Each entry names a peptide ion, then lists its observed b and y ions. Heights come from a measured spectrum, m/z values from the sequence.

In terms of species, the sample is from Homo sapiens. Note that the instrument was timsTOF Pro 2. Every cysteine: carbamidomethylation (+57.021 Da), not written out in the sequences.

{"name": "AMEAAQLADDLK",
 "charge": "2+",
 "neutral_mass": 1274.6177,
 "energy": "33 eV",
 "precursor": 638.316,
 "ms2": [[332.13,68,"b3"],[403.16,52,"b4"],[490.25,70,"y4"],[561.29,100,"y5"],[602.26,27,"b6"],[674.37,43,"y6"],[715.34,6,"b7"],[786.38,31,"b8"],[802.43,81,"y7"],[873.47,77,"y8"],[944.50,20,"y9"],[1073.55,6,"y10"]]}

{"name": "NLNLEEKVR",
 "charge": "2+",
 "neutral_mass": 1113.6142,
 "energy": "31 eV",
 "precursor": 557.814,
 "ms2": [[228.13,25,"b2"],[274.19,17,"y2"],[342.18,17,"b3"],[402.28,11,"y3"],[455.26,16,"b4"],[531.32,18,"y4"],[660.37,48,"y5"],[713.35,10,"b6"],[773.45,67,"y6"],[841.44,11,"b7"],[887.49,100,"y7"],[940.51,8,"b8"],[1000.58,12,"y8"]]}

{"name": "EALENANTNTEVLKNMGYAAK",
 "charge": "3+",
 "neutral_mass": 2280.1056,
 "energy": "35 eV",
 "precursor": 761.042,
 "ms2": [[201.09,26,"b2"],[443.21,50,"b4"],[498.27,99,"y9++"],[612.33,69,"y11++"],[628.29,33,"b6"],[754.36,52,"y7"],[770.40,100,"y14++"],[827.42,61,"y15++"],[862.94,57,"y16++"],[919.96,59,"y17++"],[984.48,52,"y18++"],[995.53,31,"y9"],[1041.02,75,"y19++"],[1223.65,11,"y11"]]}

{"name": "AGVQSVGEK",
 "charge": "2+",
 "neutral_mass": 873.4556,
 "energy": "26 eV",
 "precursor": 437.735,
 "ms2": [[333.18,32,"y3"],[356.19,40,"b4"],[432.25,34,"y4"],[519.28,100,"y5"],[542.29,26,"b6"],[647.34,91,"y6"],[728.36,17,"b8"],[746.40,61,"y7"],[803.43,31,"y8"]]}

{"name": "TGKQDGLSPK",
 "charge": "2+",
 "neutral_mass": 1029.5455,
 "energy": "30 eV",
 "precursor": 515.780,
 "ms2": [[331.20,78,"y3"],[415.23,58,"b4"],[501.30,93,"y5"],[530.26,74,"b5"],[587.28,53,"b6"],[616.33,97,"y6"],[700.36,88,"b7"],[744.39,100,"y7"],[787.39,14,"b8"],[872.48,81,"y8"],[884.45,74,"b9"],[929.51,14,"y9"]]}

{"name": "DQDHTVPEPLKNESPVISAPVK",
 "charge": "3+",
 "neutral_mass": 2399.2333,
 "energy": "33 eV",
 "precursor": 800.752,
 "ms2": [[246.18,47,"y2"],[414.27,72,"y4"],[496.18,59,"b4"],[597.23,43,"b5"],[634.86,100,"y12++"],[696.29,35,"b6"],[795.87,29,"b14++"],[810.51,79,"y8"],[922.39,71,"b8"],[953.04,85,"y18++"],[1026.58,41,"y10"],[1140.63,33,"y11"]]}

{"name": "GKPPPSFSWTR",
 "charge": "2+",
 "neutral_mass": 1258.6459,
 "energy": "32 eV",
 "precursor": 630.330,
 "ms2": [[283.18,39,"b3"],[380.23,36,"b4"],[477.28,18,"b5"],[549.28,42,"y4"],[564.31,52,"b6"],[696.35,38,"y5"],[783.38,10,"y6"],[880.43,100,"y7"],[977.48,69,"y8"],[984.49,19,"b9"],[1074.54,81,"y9"]]}

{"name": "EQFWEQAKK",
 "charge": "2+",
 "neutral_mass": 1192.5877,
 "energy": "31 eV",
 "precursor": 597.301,
 "ms2": [[258.11,42,"b2"],[346.24,37,"y3"],[405.18,23,"b3"],[474.30,44,"y4"],[591.26,84,"b4"],[603.35,100,"y5"],[720.30,25,"b5"],[789.43,52,"y6"],[848.36,60,"b6"],[919.39,20,"b7"],[936.49,84,"y7"],[1047.49,28,"b8"],[1064.55,20,"y8"]]}

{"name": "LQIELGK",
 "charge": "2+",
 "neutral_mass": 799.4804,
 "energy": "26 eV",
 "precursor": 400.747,
 "ms2": [[204.13,26,"y2"],[242.15,15,"b2"],[317.22,27,"y3"],[446.26,43,"y4"],[484.28,15,"b4"],[559.34,100,"y5"],[597.36,29,"b5"],[687.40,65,"y6"]]}

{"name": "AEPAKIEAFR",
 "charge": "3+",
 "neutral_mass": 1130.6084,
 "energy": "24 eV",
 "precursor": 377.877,
 "ms2": [[322.19,30,"y2"],[382.23,34,"y6++"],[393.22,66,"y3"],[417.75,82,"y7++"],[466.27,77,"y8++"],[522.27,52,"y4"],[610.36,20,"b6"],[635.35,80,"y5"],[763.45,65,"y6"],[834.48,100,"y7"]]}

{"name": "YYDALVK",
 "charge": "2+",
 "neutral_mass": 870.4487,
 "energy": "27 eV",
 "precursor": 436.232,
 "ms2": [[246.18,23,"y2"],[327.13,4,"b2"],[359.27,17,"y3"],[430.30,21,"y4"],[442.16,12,"b3"],[513.20,11,"b4"],[545.33,61,"y5"],[626.28,11,"b5"],[708.39,100,"y6"],[725.35,8,"b6"]]}

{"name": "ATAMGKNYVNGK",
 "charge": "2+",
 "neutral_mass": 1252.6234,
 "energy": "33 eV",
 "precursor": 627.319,
 "ms2": [[244.13,75,"b3"],[318.18,35,"y3"],[375.17,78,"b4"],[417.25,46,"y4"],[560.29,62,"b6"],[580.31,100,"y5"],[674.33,57,"b7"],[694.35,44,"y6"],[822.45,50,"y7"],[837.39,66,"b8"],[879.47,69,"y8"],[936.46,56,"b9"],[1010.51,47,"y9"],[1050.50,23,"b10"],[1081.55,61,"y10"],[1182.59,23,"y11"]]}

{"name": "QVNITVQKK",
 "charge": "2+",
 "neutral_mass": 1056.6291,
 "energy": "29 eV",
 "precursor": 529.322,
 "ms2": [[228.13,26,"b2"],[275.21,34,"y2"],[342.18,25,"b3"],[403.27,24,"y3"],[455.26,28,"b4"],[502.33,18,"y4"],[556.31,8,"b5"],[603.38,71,"y5"],[716.47,45,"y6"],[783.44,18,"b7"],[830.51,100,"y7"],[929.58,18,"y8"]]}

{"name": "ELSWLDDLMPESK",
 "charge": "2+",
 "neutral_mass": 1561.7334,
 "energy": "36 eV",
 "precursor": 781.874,
 "ms2": [[243.13,57,"b2"],[330.17,64,"b3"],[460.24,78,"y4"],[516.25,81,"b4"],[591.28,12,"y5"],[629.33,97,"b5"],[704.36,51,"y6"],[819.39,67,"y7"],[859.38,86,"b7"],[934.42,88,"y8"],[972.47,34,"b8"],[1047.50,58,"y9"],[1103.51,27,"b9"],[1233.58,14,"y10"],[1320.61,100,"y11"],[1329.60,38,"b11"]]}